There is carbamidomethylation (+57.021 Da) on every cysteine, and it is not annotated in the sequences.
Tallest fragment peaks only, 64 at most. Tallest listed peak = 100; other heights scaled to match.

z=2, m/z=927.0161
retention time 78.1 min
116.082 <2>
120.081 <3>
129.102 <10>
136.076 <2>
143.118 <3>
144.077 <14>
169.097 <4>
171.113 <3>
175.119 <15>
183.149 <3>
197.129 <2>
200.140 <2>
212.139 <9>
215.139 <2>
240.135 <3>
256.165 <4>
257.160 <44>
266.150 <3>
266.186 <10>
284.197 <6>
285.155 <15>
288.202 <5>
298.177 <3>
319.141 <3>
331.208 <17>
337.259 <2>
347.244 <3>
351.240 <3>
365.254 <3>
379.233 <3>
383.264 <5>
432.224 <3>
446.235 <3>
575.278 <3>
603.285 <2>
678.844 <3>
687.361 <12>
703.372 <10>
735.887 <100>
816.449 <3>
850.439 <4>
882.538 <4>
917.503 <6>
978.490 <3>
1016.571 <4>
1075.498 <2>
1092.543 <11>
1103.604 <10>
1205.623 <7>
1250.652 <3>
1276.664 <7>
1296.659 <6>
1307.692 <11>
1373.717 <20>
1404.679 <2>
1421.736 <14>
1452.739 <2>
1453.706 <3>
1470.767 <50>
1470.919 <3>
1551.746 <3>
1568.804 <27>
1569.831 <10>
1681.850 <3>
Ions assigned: 175.119 [y1] | 703.372 [y6] | 850.439 [y7] | 978.490 [y8] | 1092.543 [y9] | 1205.623 [y10] | 1276.664 [y11] | 1373.717 [y12] | 687.361 [y12++] | 1470.767 [y13] | 735.887 [y13++] | 1569.831 [y14] | 284.197 [b2] | 383.264 [b3] | 678.844 [y12-NH3++] | 266.186 [b2-H2O] | 365.254 [b3-H2O] | 169.097 [PA internal] | 197.129 [VP internal] | 266.150 [PPA internal] | 379.233 [PPAI internal] | 120.081 [imm. F]
Candidates:
- [Acetyl]-LKVPPAINQFTQALDR, probability 0.99
Modified residues: acetylation on the N-terminus
Explained intensity: 52%
Bond coverage: 10 of 15
Source protein: Large ribosomal subunit protein eL8 (RPL7A, P62424)
Position in protein: 74-89
Measured neutral mass: 1852.018 Da
Order not fixed by the main ion series: L1-K2, T11-D15

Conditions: The sample comes from Homo sapiens. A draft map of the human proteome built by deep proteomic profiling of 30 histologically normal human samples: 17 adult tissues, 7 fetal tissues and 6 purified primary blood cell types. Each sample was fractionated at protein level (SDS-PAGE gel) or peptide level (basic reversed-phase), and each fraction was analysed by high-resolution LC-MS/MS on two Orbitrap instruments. Proteins were digested with trypsin. The fragmentation method was HCD.